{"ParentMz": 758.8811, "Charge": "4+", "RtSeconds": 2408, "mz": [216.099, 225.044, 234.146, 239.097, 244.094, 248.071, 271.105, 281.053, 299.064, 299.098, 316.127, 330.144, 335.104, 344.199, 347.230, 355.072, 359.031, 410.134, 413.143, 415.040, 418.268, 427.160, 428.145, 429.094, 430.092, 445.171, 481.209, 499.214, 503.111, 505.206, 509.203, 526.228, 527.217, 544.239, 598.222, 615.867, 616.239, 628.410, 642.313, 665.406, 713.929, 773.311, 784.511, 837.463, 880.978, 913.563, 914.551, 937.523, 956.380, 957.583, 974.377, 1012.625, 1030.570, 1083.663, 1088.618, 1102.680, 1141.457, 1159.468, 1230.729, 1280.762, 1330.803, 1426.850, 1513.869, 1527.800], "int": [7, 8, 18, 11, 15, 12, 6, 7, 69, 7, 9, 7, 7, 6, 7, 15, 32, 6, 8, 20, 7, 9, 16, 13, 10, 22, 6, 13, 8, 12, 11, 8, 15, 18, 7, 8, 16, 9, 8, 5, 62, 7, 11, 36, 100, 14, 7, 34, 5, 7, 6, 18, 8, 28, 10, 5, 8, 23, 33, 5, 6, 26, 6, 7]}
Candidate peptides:
  SGGNEVGGDGGSGQISC[+57.0215]SPVFAVERPIALSK (very strong)
Modifications: carbamidomethylation on C17 | Elemental formula: C127H206N38O46S | Calculated mass: 3031.4669 Da | Precursor mass error: +9.3 ppm | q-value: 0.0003 | Source protein: Nucleoprotein (NP, A0A482JQU0) | Organism: Influenza B | Measured neutral mass: 3031.495 Da | Order taken from the database: S1-N4, G7-D9, G10-Q14, C17-S18, V23-E24, P26-I27, S30-K31
Labelled peaks: 216.099 int(NE-CO), 234.146 y2, 244.094 int(NE), 248.071 int(SC[+57.0215]), 299.098 b4-NH3, 316.127 b4, 330.144 int(GSGQ), 335.104 int(SC[+57.0215]S), 344.199 int(PVF), 347.230 y3, 418.268 y4, 427.160 b5-H2O, 428.145 b5-NH3, 445.171 b5, 526.228 b6-H2O, 527.217 b6-NH3, 544.239 b6, 615.867 y11^2, 628.410 y6, 665.406 y12^2, 713.929 y13^2, 773.311 b9, 784.511 y7, 837.463 y15^2, 880.978 y16^2, 937.523 y17^2, 956.380 b12-H2O, 1012.625 y9, 1083.663 y10, 1141.457 b14-H2O, 1159.468 b14, 1230.729 y11, 1426.850 y13

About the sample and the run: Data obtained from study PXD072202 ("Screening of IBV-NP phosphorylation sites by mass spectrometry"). The study covers Influenza B virus and Influenza B virus (B/Yamanashi/61/2008). Sample conditions: strain: B/Yamanashi/61/2008; extract: in-gel tryptic digest. Digested with trypsin. MS instrument: Q Exactive.